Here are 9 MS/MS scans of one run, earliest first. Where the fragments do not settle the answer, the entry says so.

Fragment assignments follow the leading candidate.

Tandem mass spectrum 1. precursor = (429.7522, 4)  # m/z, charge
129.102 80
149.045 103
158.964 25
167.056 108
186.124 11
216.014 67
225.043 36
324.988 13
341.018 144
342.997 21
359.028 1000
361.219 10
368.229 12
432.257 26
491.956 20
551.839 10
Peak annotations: {"y(3) +VSR": 361.219, "y(4) +A": 432.257, "y(11)(2+)": 551.839, "y(11)(3+)": 368.229, "y(15)(3+)": 491.956}
ID: GGKAGKDSGKAKAKAVSR
Reliability: about even
Alternative assignments: n/a

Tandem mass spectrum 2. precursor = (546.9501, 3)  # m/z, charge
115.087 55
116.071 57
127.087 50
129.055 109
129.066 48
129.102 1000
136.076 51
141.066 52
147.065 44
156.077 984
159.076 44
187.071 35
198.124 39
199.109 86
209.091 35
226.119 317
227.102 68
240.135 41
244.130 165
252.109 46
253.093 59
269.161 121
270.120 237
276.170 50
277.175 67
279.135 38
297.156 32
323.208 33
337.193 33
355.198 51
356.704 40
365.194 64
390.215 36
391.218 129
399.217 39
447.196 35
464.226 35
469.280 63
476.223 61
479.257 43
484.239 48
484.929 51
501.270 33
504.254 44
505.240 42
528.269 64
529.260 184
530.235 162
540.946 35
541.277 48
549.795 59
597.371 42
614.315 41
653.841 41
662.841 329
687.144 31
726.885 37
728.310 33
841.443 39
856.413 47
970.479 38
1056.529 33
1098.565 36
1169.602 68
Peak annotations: {"y(1) +H": 156.077, "y(2) +L": 269.161, "y(4) +SI": 469.280, "y(5) +K": 597.371, "y(6)(2+) +D": 356.704, "y(7) +E": 841.443, "y(8) +E": 970.479, "y(9) +K": 1098.565, "y(9)(2+)": 549.795, "y(10)(2+) +E": 614.315, "y(11)(2+) +P": 662.841, "y(12)(2+) +K": 726.885, "y(12)(3+)": 484.929, "b(2) +AD": 187.071, "b(8)(2+)": 464.226, "y(11)-H2O(2+)": 653.841, "b(3)-H2O": 297.156, "a(2)": 159.076, "prec-H2O(3+)": 540.946, "prec-NH3(3+)": 541.277, "internal-KPE": 355.198, "internal-PEKE": 484.239, "internal-PEKEED": 728.310}
ID: ADKPEKEEDKSILH
Reliability: almost certain
Alternative assignments: n/a
Order not shown by the fragments: A1-D2, S11-I12

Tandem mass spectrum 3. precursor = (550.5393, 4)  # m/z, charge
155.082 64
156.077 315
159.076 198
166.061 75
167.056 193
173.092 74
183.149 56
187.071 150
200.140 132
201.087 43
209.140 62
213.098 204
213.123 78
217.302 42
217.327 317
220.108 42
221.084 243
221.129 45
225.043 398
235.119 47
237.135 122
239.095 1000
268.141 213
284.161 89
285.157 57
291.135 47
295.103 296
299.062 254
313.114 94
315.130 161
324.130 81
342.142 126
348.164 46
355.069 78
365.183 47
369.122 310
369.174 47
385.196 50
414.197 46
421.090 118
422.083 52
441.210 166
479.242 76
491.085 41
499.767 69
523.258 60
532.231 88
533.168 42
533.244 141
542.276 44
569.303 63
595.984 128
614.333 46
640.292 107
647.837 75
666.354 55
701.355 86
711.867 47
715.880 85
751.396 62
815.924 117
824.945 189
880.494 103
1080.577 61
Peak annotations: {"y(1) +H": 156.077, "y(2) +G": 213.098, "y(3) +E": 342.142, "y(4) +V": 441.210, "y(5) +K": 569.303, "y(5)(2+)": 285.157, "y(7)(2+) +AE": 385.196, "y(15)(2+)": 824.945, "y(16)(3+) +H": 595.984, "b(2) +DA": 187.071, "b(3) +Q": 315.130, "b(4) +V": 414.197, "b(13)(2+)": 715.880, "b(14)(2+) +A": 751.396, "b(15)(2+) +E": 815.924, "y(3)-H2O": 324.130, "b(5)-H2O": 533.244, "a(2)": 159.076}
ID: DAQVHPKQRAALDAEKVEGH
Reliability: almost certain
Alternative assignments: n/a
Order not shown by the fragments: D1-A2, P6-D13

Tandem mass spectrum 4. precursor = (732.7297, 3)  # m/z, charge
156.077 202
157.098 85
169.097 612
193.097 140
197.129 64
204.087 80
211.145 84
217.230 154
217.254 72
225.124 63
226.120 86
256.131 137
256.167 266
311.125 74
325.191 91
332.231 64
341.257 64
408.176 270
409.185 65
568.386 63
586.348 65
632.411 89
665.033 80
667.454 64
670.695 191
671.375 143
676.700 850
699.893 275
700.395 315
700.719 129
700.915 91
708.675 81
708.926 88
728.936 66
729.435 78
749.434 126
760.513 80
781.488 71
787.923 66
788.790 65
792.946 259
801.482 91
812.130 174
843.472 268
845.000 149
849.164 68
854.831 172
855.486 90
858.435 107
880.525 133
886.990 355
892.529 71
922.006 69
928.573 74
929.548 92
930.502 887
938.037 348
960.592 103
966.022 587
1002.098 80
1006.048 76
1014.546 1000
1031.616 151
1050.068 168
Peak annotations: {"y(13)(2+)": 671.375, "y(14)(2+) +G": 699.893, "y(15)(2+) +V": 749.434, "y(16)(2+) +S": 792.946, "y(17)(2+) +T": 843.472, "y(18)(2+) +S": 886.990, "y(19)(2+) +S": 930.502, "y(20)(2+) +A": 966.022, "y(21)(2+) +P": 1014.546, "y(21)(3+)": 676.700, "y(22)(2+) +A": 1050.068, "b(2) +PA": 169.097, "y(21)-NH3(2+)": 1006.048, "internal-VG": 157.098, "internal-VP": 197.129, "internal-PAS": 256.131, "y(14)(2+) 13C": 700.395}
ID: PAPASSTSVGSGSRSPSKLAVPR
Reliability: highly likely
Alternative assignments: n/a
Order not shown by the fragments: S11-R23

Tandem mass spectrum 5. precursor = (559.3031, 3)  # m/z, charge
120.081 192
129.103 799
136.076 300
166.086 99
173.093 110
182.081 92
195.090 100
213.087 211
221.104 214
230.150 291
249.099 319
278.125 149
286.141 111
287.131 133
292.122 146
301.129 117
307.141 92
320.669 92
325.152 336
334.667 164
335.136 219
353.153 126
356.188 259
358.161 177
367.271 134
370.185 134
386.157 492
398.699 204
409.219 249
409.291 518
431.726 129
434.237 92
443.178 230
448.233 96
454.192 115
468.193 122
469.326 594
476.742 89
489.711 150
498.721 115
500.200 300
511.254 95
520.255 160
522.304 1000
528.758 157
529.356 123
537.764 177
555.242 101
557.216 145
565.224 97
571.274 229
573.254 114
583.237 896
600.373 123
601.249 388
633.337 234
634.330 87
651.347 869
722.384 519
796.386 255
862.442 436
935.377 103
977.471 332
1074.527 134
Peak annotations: {"y(1) +Y": 182.081, "b(2) +YH": 301.129, "b(4) +RN": 571.274, "b(4)(2+)": 286.141, "b(5)(2+) +P": 334.667, "b(6)(2+) +A": 370.185, "b(7) +G": 796.386, "b(7)(2+)": 398.699, "b(8)(2+) +V": 448.233, "b(9)(2+) +G": 476.742, "b(10)(2+) +S": 520.255, "b(10)-H2O(2+)": 511.254, "imm Y": 136.076}
ID: YHRNPAGVGSITKIY
Reliability: highly likely
Alternative assignments: n/a
Order not shown by the fragments: Y1-H2, R3-N4, I11-I14

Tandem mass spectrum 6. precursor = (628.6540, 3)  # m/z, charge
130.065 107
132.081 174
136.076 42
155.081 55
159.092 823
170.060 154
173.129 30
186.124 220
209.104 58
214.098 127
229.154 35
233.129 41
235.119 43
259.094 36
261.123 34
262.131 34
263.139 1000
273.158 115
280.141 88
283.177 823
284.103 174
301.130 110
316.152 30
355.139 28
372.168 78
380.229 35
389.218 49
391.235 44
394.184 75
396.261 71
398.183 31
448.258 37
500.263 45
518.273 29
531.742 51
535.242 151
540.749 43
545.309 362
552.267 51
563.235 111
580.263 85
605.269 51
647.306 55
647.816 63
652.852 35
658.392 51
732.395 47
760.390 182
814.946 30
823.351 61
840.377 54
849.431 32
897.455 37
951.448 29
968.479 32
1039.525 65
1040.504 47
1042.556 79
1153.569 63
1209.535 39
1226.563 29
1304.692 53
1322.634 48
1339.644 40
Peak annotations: {"y(2) +PF": 263.139, "y(3) +K": 391.235, "y(4) +G": 448.258, "y(5) +P": 545.309, "y(5)(2+)": 273.158, "y(6) +L": 658.392, "y(11)": 1304.692, "y(11)(2+)": 652.852, "y(15)(2+)": 849.431, "b(2) +WN": 301.130, "b(3) +A": 372.168, "b(5) +AH": 580.263, "b(7) +PY": 840.377, "b(8) +K": 968.479, "b(10) +EE": 1226.563, "b(11) +L": 1339.644, "b(2)-NH3": 284.103, "b(3)-NH3": 355.139, "b(5)-NH3": 563.235, "b(7)-NH3": 823.351, "b(8)-NH3": 951.448, "b(9)-NH3(2+)": 540.749, "b(10)-NH3": 1209.535, "b(10)-NH3(2+)": 605.269, "a(5)": 552.267, "internal-PG": 155.081, "internal-GK": 186.124, "internal-AH": 209.104, "internal-PY-CO": 233.129, "internal-HP": 235.119, "internal-EE": 259.094, "internal-PY": 261.123, "internal-AAH": 280.141, "internal-PGK": 283.177, "internal-PGKP": 380.229, "internal-PYK": 389.218, "internal-NAAH": 394.184, "internal-LPGK": 396.261, "internal-HPY": 398.183, "internal-PYKEE": 647.306, "internal-PYKEEL": 760.390, "imm Y": 136.076, "imm W": 159.092}
ID: WNAAHPYKEELPGKPF
Reliability: almost certain
Alternative assignments: n/a
Order not shown by the fragments: A4-H5, P6-Y7, P15-F16

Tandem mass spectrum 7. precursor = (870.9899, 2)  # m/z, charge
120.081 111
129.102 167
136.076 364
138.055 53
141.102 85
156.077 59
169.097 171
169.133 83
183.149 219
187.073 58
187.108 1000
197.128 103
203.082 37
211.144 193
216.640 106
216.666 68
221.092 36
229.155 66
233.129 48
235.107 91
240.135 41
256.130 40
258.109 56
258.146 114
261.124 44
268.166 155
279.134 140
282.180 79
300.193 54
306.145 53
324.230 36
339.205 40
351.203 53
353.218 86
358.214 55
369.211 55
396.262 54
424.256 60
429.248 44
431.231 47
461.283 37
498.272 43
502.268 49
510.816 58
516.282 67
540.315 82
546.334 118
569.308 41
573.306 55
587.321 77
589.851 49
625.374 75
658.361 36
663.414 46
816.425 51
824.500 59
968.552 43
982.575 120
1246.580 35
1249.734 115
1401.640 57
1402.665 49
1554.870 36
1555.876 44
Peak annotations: {"y(2) +PA": 187.108, "y(3) +A": 258.146, "b(3) +SAP": 256.130, "b(4) +L": 369.211, "b(5) +F": 516.282, "b(6) +A": 587.321, "b(10)": 982.575, "b(11)(2+) +P": 540.315, "b(12)(2+) +V": 589.851, "b(13) +A": 1249.734, "b(13)(2+)": 625.374, "b(16) +YAA": 1554.870, "y(2)-H2O": 169.097, "y(3)-H2O": 240.135, "b(4)-H2O": 351.203, "b(5)-H2O": 498.272, "b(6)-H2O": 569.308, "internal-PV-CO": 169.133, "internal-PL-CO": 183.149, "internal-PV": 197.128, "internal-PL": 211.144, "internal-AY": 235.107, "internal-PVA": 268.166, "internal-APL": 282.180, "internal-AYA": 306.145, "internal-APVA": 339.205, "internal-PLF": 358.214, "internal-AKPV": 396.262, "internal-APLF": 429.248, "internal-PVAY": 431.231, "internal-PVAYA": 502.268, "internal-PVAYAA": 573.306, "imm F": 120.081, "imm Y": 136.076, "b(16) 13C": 1555.876}
ID: SAPLFAKPVAPVAYAAPA
Reliability: almost certain
Alternative assignments: n/a
Order not shown by the fragments: S1-P3, K7-A10, Y14-A15, P17-A18

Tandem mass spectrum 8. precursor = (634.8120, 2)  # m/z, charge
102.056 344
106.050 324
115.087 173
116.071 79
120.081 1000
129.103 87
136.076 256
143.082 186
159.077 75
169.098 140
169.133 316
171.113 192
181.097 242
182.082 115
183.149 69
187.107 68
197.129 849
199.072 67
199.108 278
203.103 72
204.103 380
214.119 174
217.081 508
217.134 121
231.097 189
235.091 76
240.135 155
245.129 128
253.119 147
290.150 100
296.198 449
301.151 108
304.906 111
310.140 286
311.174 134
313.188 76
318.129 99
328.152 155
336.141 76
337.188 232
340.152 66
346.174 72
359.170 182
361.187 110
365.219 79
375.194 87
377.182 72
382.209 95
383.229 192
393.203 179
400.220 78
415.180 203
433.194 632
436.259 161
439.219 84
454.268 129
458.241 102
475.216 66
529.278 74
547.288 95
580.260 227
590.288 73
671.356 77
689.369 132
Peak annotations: {"y(1) +S": 106.050, "y(2) +E": 235.091, "y(3) +T": 336.141, "y(4) +P": 433.194, "y(5) +F": 580.260, "b(2) +AA": 143.082, "b(3) +F": 290.150, "b(4) +S": 377.182, "b(6) +VN": 590.288, "b(7) +V": 689.369, "y(2)-H2O": 217.081, "y(3)-H2O": 318.129, "y(4)-H2O": 415.180, "b(4)-H2O": 359.170, "b(5)-H2O": 458.241, "b(7)-H2O": 671.356, "a(2)": 115.087, "internal-SVN": 301.151, "internal-PTE-H2O": 310.140, "internal-VNV": 313.188, "internal-PTE": 328.152, "internal-FPT": 346.174, "internal-NVF": 361.187, "internal-SVNV": 400.220, "internal-FPTE": 475.216, "imm E": 102.056, "imm F": 120.081}
ID: AAFSVNVFPTES
Reliability: almost certain
Alternative assignments: n/a
Order not shown by the fragments: V5-N6

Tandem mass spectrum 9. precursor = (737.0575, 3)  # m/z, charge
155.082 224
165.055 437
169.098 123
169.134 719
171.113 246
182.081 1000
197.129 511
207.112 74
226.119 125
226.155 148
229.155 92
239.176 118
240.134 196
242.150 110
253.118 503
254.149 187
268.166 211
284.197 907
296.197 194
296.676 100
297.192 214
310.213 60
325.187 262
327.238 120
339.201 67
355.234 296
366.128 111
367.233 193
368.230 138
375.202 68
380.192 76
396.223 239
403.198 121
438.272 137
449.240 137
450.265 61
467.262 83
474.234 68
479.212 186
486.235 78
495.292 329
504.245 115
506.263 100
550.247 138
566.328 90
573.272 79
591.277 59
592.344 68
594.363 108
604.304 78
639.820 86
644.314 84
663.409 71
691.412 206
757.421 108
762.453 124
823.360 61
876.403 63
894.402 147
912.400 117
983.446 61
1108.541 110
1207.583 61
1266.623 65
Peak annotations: {"y(1) +Y": 182.081, "y(2) +A": 253.118, "y(4) +PV": 449.240, "y(5) +G": 506.263, "b(2) +GL": 171.113, "b(3) +I": 284.197, "b(4) +A": 355.234, "b(7) +PAA": 594.363, "b(8) +Y": 757.421, "a(4)": 327.238, "internal-AGP": 226.119, "internal-APA": 240.134, "internal-VAA": 242.150, "internal-GPV": 254.149, "internal-APV": 268.166, "internal-PVV": 296.197, "internal-AGPV": 325.187, "internal-APVV": 367.233, "internal-PAAY": 403.198, "internal-PVVAA": 438.272, "internal-PVVAAG": 495.292, "internal-PAAYT": 504.245, "internal-PAAYTS": 591.277}
ID: GLIAPAAYTSYSAPVVAAGPVAY
Reliability: highly likely
Alternative assignments: n/a
Order not shown by the fragments: G1-L2, P5-A7, T9-A18, P20-V21

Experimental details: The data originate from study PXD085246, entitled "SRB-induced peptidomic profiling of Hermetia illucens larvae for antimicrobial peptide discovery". Source organism: Hermetia illucens. Sample details: material: whole larvae; time: fifth-instar larvae, 24 h after challenge; treatment: untreated control; extract: 8 M urea lysate, ultrafiltration filtrate (peptides). Protease digestion: not performed. MS2 spectra: HCD, acquired on Q Exactive HF-X.